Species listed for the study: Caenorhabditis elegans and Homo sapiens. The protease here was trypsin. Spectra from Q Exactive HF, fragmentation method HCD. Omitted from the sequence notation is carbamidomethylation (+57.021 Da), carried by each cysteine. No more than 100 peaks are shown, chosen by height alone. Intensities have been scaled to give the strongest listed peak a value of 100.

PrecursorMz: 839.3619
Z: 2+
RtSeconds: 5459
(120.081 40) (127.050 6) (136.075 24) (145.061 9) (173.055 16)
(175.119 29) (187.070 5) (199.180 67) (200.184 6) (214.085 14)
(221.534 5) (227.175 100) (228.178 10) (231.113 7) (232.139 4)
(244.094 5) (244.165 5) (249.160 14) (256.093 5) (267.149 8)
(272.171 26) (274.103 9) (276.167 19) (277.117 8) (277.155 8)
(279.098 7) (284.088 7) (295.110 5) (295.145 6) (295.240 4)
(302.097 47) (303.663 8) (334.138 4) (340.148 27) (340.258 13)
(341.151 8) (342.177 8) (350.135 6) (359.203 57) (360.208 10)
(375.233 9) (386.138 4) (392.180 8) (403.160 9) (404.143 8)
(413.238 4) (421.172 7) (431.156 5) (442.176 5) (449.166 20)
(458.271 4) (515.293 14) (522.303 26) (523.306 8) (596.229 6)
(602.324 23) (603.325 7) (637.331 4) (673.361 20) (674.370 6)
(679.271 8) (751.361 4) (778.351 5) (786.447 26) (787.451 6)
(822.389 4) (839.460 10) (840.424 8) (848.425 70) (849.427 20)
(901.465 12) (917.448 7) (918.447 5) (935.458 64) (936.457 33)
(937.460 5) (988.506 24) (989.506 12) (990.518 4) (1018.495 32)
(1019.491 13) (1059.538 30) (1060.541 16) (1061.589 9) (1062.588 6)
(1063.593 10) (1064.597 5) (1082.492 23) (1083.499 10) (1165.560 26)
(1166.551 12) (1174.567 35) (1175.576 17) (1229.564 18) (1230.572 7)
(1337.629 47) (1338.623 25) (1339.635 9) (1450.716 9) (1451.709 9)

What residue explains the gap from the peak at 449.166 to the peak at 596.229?
Difference 147.063, in line with phenylalanine (F) (residue mass 147.068).

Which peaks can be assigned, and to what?
120.081 [immonium F]; 145.061 [a2]; 173.055 [b2]; 175.119 [y1]; 274.103 [a3]; 276.167 [y2]; 284.088 [b3-H2O]; 302.097 [b3]; 334.138 [internal GEF]; 375.233 [y3]; 421.172 [a4]; 431.156 [b4-H2O]; 442.176 [internal FFM(+15.99)]; 449.166 [b4]; 522.303 [y4]; 523.306 [y4 M+1]; 596.229 [b5]; 637.331 [y5]; 679.271 [b6-CH4SO]; 848.425 [y7]; 849.427 [y7 M+1]; 917.448 [y8-H2O]; 918.447 [y8-H2O M+1]; 935.458 [y8]; 936.457 [y8 M+1]; 937.460 [y8 M+2]; 1018.495 [y9-CH4SO]; 1019.491 [y9-CH4SO M+1]; 1082.492 [y9]; 1083.499 [y9 M+1]; 1165.560 [y10-CH4SO]; 1229.564 [y10]; 1230.572 [y10 M+1]

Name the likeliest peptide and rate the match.
N(+0.98)GEFFM(+15.99)SPNDFVTR
P(correct): 99%

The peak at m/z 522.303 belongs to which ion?
m/z: 522.303 | Ion: y4 | Description: the last 4 residues (FVTR), charge 1+